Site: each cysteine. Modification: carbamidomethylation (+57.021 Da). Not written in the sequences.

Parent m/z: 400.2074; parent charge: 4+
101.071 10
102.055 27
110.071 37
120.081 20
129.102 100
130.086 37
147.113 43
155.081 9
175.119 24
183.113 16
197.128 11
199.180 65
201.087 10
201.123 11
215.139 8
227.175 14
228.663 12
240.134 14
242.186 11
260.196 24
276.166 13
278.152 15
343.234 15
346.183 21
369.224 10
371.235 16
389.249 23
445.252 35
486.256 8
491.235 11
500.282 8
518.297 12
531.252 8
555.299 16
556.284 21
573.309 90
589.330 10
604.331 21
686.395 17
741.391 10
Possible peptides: {"LKELDEEHSQELK": 0.99}
Intensity explained: 42%
Backbone bonds with an ion: 6 of 12
Protein match: STE20-like serine/threonine-protein kinase (SLK, Q9H2G2)
Location: 1164-1176
Taxon: Homo sapiens
Peak identities: 101.071 (immonium Q), 102.055 (immonium E), 110.071 (immonium H), 129.102 (y1-H2O), 130.086 (y1-NH3), 147.113 (y1), 242.186 (b2), 260.196 (y2), 343.234 (a3), 371.235 (b3), 486.256 (KELD internal), 491.235 (y8-H2O 2+), 604.331 (y5), 741.391 (y6)

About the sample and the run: Taxon: Homo sapiens. Conditions of this sample: strain: VCaP; material: prostate cancer cell line. Peptides were produced with trypsin as the protease. Mass spectrometer Q Exactive Plus, fragmentation HCD.